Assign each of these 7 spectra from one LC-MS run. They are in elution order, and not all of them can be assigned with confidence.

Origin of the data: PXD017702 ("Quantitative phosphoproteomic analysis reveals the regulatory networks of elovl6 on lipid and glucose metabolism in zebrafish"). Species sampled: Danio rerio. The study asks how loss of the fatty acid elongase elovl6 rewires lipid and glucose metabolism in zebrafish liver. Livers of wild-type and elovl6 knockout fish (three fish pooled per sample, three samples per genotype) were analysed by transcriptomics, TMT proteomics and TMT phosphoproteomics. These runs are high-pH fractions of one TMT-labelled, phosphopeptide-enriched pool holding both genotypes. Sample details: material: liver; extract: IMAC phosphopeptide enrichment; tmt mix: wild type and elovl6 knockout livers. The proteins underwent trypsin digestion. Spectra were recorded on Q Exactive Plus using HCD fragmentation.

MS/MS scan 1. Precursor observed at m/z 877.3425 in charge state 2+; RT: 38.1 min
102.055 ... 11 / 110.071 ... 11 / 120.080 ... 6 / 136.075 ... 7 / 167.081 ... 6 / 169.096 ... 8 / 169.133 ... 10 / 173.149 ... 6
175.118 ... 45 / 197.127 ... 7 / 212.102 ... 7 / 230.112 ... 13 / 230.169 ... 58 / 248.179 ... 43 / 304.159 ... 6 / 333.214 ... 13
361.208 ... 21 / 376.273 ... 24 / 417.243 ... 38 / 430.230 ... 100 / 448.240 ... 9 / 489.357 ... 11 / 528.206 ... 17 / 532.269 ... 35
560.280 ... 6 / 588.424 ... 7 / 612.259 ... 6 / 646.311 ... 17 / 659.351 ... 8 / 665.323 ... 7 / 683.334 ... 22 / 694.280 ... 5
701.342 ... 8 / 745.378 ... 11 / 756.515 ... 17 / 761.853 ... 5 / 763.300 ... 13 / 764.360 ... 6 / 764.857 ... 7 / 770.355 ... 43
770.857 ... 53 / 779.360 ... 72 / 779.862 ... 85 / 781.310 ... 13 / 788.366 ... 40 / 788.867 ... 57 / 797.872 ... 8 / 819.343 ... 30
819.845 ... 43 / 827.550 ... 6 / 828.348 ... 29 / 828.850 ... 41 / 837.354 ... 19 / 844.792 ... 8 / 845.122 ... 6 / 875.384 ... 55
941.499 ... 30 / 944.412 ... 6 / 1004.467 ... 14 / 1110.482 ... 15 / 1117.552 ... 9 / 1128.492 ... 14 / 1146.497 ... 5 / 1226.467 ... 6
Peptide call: [+229.1629]-MS[+79.9663]PSS[+79.9663]PMDDIER
Estimated probability: 0.90
Not ruled out: [+229.1629]-MS[+79.9663]PS[+79.9663]SPMDDIER, 0.10
The fragments leave the site open.
Marked peaks (first sequence):
b2-H3PO4+	430.230
tag ion	230.169
y7+	875.384
y1+	175.118
precursor-H3PO4++ isotope	828.850
y3+	417.243
y4+	532.269
precursor-H3PO4++	828.348
b1+	361.208
b2+	528.206
y10-H3PO4+	1128.492
a1+	333.214
b5-H3PO4+	781.310
imm(E)	102.055
y10+	1226.467
y8-H3PO4+	944.412
y2+	304.159
b4-H2O+	694.280

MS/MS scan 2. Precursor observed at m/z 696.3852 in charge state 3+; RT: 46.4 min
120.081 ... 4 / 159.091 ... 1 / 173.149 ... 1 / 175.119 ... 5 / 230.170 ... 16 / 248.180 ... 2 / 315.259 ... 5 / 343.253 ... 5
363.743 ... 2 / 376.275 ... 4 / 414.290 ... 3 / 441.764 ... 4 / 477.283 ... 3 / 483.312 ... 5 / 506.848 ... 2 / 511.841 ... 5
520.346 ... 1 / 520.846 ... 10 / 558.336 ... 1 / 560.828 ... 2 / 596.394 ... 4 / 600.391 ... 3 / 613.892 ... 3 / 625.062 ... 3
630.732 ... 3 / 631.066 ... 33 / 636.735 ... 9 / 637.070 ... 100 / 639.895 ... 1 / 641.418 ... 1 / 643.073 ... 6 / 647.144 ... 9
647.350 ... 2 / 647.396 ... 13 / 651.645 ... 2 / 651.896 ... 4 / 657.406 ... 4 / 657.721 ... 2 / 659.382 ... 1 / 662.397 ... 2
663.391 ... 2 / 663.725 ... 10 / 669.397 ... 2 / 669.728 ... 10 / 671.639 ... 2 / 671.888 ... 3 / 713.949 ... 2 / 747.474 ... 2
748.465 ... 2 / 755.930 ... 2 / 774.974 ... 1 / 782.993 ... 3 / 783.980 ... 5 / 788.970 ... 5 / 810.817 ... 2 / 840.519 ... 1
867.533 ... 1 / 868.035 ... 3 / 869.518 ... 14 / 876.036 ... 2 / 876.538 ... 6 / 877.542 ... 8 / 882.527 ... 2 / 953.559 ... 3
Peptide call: [+229.1629]-IAS[+79.9663]IS[+79.9663]K[+229.1629]PLTAAAVAR
Estimated probability: 0.99
Not ruled out: -
Marked peaks:
tag ion	230.170
y9+	869.518
precursor-H3PO4+++	663.725
y1+	175.119
b1+	343.253
b3-H3PO4+	483.312
a1+	315.259
b4-H3PO4+	596.394
b2+	414.290
y10++	613.892
b6-H3PO4++	560.828
y7+	659.382
y6+	558.336

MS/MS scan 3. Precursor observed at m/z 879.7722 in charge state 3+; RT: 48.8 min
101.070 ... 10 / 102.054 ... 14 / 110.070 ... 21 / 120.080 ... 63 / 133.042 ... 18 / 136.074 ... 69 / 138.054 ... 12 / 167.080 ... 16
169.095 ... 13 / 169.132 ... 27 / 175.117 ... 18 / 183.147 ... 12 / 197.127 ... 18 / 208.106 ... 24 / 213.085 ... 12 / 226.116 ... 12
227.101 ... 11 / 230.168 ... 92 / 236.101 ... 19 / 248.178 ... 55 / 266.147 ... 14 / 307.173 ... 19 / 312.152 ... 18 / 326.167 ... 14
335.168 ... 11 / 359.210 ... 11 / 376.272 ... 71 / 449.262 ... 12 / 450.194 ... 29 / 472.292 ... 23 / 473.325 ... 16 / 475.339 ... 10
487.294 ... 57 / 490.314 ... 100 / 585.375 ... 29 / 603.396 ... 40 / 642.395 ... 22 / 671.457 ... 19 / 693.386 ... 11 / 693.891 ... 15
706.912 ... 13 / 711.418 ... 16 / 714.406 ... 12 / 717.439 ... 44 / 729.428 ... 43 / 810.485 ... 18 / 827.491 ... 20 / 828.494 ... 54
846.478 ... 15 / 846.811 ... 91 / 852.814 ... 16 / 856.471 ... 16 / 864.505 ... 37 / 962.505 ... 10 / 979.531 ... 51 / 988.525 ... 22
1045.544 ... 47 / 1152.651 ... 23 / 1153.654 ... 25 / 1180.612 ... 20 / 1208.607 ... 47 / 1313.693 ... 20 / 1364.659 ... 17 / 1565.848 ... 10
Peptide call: [+229.1629]-EILGSVC[+57.0215]GYSS[+79.9663]PVDFNINK[+229.1629]
Estimated probability: 0.85
Not ruled out: [+229.1629]-EILGSVC[+57.0215]GYS[+79.9663]SPVDFNINK[+229.1629], 0.10
The fragments leave the site open.
Marked peaks (first sequence):
y2+	490.314
tag ion	230.168
y1+	376.272
imm(Y)	136.074
imm(F)	120.080
b6+	828.494
y6+	979.531
b9+	1208.607
b8+	1045.544
y4+	717.439
b5+	729.428
y3+	603.396
y5+	864.505
b3+	585.375
internal PV-CO	169.132
b2+	472.292
b7+	988.525
b4+	642.395
a9+	1180.612
imm(C(cam))	133.042
internal PVD	312.152
internal PV	197.127
b6-H2O+	810.485
b11-H3PO4+	1364.659
b5-H2O+	711.418
imm(E)	102.054
b1+	359.210
y6-NH3+	962.505

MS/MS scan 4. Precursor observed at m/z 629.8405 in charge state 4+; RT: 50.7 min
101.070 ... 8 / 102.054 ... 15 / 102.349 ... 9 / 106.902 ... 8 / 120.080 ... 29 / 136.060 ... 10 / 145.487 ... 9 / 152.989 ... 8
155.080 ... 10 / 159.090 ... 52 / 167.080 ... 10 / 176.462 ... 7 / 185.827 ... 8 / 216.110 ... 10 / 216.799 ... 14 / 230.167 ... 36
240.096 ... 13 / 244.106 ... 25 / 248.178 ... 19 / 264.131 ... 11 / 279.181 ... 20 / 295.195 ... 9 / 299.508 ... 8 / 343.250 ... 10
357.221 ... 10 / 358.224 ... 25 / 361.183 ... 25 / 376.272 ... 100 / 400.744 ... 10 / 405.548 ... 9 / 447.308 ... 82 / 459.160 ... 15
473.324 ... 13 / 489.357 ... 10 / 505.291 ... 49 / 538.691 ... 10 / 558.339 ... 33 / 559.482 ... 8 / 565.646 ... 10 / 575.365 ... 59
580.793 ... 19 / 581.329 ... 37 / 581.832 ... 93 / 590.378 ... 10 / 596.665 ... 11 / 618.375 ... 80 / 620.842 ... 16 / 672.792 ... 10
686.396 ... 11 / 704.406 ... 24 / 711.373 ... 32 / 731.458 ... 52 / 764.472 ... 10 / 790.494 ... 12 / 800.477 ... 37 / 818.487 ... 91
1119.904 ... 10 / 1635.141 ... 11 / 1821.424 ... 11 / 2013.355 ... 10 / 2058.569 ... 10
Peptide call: [+229.1629]-QFLLSPPPS[+79.9663]PPVGWEQAK[+229.1629]
Estimated probability: 0.85
Not ruled out: [+229.1629]-QFLLS[+79.9663]PPPSPPVGWEQAK[+229.1629], 0.15
The fragments leave the site open.
Marked peaks (first sequence):
y1+	376.272
b5+	818.487
y2+	447.308
b3+	618.375
y3+	575.365
imm(W)	159.090
b4+	731.458
b2+	505.291
b5-H2O+	800.477
tag ion	230.167
y3-NH3+	558.339
imm(F)	120.080
b1+	358.224
internal GW	244.106
y4+	704.406
y9++	620.842
internal PPPS[+79.9663]	459.160
imm(E)	102.054
a5+	790.494
y4-H2O+	686.396
a3+	590.378
internal GW-CO	216.110
imm(Q)	101.070

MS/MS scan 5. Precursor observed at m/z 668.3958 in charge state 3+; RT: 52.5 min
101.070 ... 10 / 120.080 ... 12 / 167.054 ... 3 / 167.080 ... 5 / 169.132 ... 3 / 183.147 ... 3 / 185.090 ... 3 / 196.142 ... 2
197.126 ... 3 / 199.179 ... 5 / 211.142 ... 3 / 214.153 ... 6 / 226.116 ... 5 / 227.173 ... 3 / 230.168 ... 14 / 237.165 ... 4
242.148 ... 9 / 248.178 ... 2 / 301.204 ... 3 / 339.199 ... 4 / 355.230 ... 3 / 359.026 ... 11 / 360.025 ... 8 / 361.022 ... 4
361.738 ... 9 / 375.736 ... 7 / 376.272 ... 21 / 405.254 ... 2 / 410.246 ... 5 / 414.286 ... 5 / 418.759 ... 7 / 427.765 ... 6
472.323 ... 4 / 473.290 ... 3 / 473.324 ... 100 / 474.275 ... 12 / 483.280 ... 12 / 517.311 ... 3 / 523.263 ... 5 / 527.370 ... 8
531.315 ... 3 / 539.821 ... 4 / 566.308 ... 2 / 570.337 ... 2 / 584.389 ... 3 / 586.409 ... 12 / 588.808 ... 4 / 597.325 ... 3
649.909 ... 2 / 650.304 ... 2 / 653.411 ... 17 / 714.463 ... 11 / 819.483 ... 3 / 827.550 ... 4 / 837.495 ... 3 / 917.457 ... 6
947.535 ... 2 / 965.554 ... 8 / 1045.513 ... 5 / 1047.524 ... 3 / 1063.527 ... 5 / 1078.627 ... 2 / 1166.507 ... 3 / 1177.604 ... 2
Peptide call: [+229.1629]-ALIGS[+79.9663]PSQILQIPK[+229.1629]
Estimated probability: 0.99
Not ruled out: -
Marked peaks:
y2+	473.324
y1+	376.272
b5-H3PO4+	653.411
tag ion	230.168
y3+	586.409
y4+	714.463
imm(Q)	101.070
internal QI	242.148
b3+	527.370
b8-H3PO4+	965.554
b7-H2O+	917.457
internal QI-CO	214.153
b8+	1063.527
b2+	414.286
b8-H2O+	1045.513
internal LI-CO	199.179
internal PS-H2O	167.080
y2++	237.165
y5+	827.550
internal QIP	339.199
b1+	301.204
internal IP	211.142
internal QIL	355.230
internal IP-CO	183.147
internal LI	227.173
b4+	584.389
internal PS	185.090
b7-H3PO4+	837.495
b9-H3PO4+	1078.627

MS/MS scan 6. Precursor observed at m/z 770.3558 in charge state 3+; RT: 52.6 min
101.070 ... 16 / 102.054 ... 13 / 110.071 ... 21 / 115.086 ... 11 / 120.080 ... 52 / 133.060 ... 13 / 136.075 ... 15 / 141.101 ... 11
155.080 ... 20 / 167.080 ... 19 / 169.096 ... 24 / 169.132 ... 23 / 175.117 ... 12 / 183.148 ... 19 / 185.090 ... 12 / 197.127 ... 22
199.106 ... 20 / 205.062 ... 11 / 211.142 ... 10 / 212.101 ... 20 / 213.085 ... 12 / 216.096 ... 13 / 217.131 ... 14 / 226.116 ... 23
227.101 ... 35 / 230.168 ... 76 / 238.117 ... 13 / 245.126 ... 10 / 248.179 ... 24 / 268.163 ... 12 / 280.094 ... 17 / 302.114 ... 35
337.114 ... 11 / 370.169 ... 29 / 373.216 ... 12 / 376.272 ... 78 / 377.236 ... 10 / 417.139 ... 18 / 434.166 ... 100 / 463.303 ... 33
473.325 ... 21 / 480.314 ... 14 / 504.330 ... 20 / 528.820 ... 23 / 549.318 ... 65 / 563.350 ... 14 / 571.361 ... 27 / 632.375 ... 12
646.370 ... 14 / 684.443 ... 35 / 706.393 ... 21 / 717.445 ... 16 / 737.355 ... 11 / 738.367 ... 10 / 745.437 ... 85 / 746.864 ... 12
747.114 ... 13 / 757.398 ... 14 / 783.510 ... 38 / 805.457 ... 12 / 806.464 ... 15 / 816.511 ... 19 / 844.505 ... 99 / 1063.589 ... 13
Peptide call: [+229.1629]-FTAPVVPS[+79.9663]SFNFGGSAPGM[+15.9949]N
Estimated probability: 0.35
Not ruled out: [+229.1629]-FTAPVVPSS[+79.9663]FNFGGSAPGM[+15.9949]N, 0.30; [+229.1629]-FTAPVVPSSFNFGGS[+79.9663]APGM[+15.9949]N, 0.25
The fragments leave the site open.
Marked peaks (first sequence):
y4+	434.166
b6+	844.505
b5+	745.437
tag ion	230.168
b3+	549.318
imm(F)	120.080
internal PGM[+15.9949]	302.114
y4-CH4SO+	370.169
internal APG	226.116
a6+	816.511
y4-NH3+	417.139
y2+	280.094
a5+	717.445
b4+	646.370
y1+	133.060
y2-CH4SO+	216.096
internal APV	268.163
y3+	337.114
b1+	377.236

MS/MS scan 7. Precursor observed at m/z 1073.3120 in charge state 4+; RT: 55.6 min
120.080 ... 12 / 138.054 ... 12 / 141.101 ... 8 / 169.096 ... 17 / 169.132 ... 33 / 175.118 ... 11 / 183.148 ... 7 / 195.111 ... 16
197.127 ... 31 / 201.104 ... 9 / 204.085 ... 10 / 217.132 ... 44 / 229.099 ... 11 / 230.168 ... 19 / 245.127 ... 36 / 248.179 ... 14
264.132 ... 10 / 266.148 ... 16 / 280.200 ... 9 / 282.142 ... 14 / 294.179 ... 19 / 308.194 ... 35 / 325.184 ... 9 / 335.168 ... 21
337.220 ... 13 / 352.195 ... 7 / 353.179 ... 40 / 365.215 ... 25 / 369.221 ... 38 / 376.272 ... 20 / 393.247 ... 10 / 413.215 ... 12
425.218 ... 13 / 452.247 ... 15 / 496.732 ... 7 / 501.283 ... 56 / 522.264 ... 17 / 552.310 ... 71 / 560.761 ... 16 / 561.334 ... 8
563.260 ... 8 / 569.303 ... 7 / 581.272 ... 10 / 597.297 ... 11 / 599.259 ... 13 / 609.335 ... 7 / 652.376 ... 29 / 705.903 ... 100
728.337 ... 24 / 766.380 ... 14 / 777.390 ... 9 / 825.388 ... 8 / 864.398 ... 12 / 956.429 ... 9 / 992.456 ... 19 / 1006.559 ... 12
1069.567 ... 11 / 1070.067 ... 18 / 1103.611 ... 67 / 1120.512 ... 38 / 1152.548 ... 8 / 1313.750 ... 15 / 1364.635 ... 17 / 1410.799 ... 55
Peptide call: [+229.1629]-TST[+79.9663]PPAQQPFPAPVPVPMPPSAPFMPPIPPSAVPSVPPR
Estimated probability: 0.45
Not ruled out: [+229.1629]-TS[+79.9663]TPPAQQPFPAPVPVPMPPSAPFMPPIPPSAVPSVPPR, 0.40
The fragments leave the site open.
Marked peaks (first sequence):
y14++	705.903
y11++	552.310
y11+	1103.611
b3-H3PO4+	501.283
y14+	1410.799
internal PF-CO	217.132
internal PPSA	353.179
b8+	1120.512
y3+	369.221
internal PF	245.127
internal PPI	308.194
internal PV-CO	169.132
internal PV	197.127
y6+	652.376
internal PAPV	365.215
tag ion	230.168
internal PVP	294.179
b7+	992.456
y21++ isotope	1070.067
internal PPAQQ	522.264
b10+	1364.635
internal PA	169.096
internal PP	195.111
internal PPA	266.148
y13+	1313.750
internal PPSAV	452.247
internal PPS	282.142
b3+	599.259
internal PVPM	425.218
internal PFPA	413.215
y10+	1006.559
imm(F)	120.080
b6+	864.398
y21++	1069.567
y1+	175.118
internal PM	229.099
internal PPSAPF	597.297
internal PVPV	393.247
internal PPS-H2O	264.132
internal PMPPSA	581.272
internal PM-CO	201.104
internal PA-CO	141.101
internal PAPVPV	561.334
internal PFPAPV	609.335
y3-NH3+	352.195